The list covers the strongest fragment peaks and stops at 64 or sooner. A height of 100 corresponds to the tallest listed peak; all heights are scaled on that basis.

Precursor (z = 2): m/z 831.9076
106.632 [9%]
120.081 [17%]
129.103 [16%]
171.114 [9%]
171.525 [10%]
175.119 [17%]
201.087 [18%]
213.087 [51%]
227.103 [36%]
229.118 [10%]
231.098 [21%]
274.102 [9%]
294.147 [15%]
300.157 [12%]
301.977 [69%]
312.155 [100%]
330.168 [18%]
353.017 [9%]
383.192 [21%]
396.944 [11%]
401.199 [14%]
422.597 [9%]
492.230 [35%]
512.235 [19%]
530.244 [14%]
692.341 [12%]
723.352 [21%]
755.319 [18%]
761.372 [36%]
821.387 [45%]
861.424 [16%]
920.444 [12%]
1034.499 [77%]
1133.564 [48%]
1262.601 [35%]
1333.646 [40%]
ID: ETVAEVNVETVDTEK [0.99]
Modified residues: none | Elemental formula: C69H115N17O30 | Calculated mass: 1661.7996 Da | Error: +0.6 ppm | Matched intensity: 67% | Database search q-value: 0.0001 | Residues whose order the peaks leave open: E1-T2, T10-V11, D12-K15
Interpreted peaks:
106.632 [9%] (unassigned)
120.081 [17%] (unassigned)
129.103 [16%] (y1-18)
171.114 [9%] (int(VA))
171.525 [10%] (unassigned)
175.119 [17%] (unassigned)
201.087 [18%] (int(AE))
213.087 [51%] (b2-18)
227.103 [36%] (unassigned)
229.118 [10%] (int(EV))
231.098 [21%] (b2)
274.102 [9%] (unassigned)
294.147 [15%] (unassigned)
300.157 [12%] (int(VAE))
301.977 [69%] (unassigned)
312.155 [100%] (b3-18)
330.168 [18%] (b3)
353.017 [9%] (unassigned)
383.192 [21%] (b4-18)
396.944 [11%] (unassigned)
401.199 [14%] (b4)
422.597 [9%] (unassigned)
492.230 [35%] (y4)
512.235 [19%] (b5-18)
530.244 [14%] (b5)
692.341 [12%] (y6)
723.352 [21%] (unassigned)
755.319 [18%] (unassigned)
761.372 [36%] (unassigned)
821.387 [45%] (y7)
861.424 [16%] (unassigned)
920.444 [12%] (y8)
1034.499 [77%] (y9)
1133.564 [48%] (y10)
1262.601 [35%] (y11)
1333.646 [40%] (y12)

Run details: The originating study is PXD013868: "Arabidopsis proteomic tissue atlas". Species sampled: Arabidopsis thaliana. Sample conditions: strain: Columbia-0; genotype: wild type. The protein sample was treated with trypsin for digestion. Data were collected with HCD fragmentation on Q Exactive HF.